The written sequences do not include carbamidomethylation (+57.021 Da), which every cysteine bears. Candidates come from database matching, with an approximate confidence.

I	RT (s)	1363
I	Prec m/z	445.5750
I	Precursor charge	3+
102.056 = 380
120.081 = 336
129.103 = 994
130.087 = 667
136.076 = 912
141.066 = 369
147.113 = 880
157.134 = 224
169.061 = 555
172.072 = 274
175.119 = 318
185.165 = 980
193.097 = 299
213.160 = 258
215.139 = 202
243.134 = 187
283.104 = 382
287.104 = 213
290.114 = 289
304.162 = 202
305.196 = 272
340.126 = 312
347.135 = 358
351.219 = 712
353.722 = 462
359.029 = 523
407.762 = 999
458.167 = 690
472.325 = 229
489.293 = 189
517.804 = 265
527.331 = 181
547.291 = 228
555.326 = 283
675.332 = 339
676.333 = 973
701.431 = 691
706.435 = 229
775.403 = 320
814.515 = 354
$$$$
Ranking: {"EGNGYISRPTLK": "very likely, 90%"}
Modified residues: none
Monoisotopic mass: 1333.6990 Da
Precursor mass error: +3.1 ppm
Matched intensity: 50%
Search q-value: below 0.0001
Order not shown by the fragments: E1-N3, S7-L11
Identified fragments: 102.056 (a1); 129.103 (y1-H2O); 130.087 (y1-NH3); 136.076 (imm(Y)); 147.113 (y1); 169.061 (b2-H2O); 172.072 (int GN); 215.139 (int TL); 283.104 (b3-H2O); 340.126 (b4-H2O); 351.219 (y6++); 407.762 (y7++); 489.293 (y8++); 517.804 (y9++); 701.431 (y6); 814.515 (y7)

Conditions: The digestion used trypsin. Precursor fragmentation: HCD.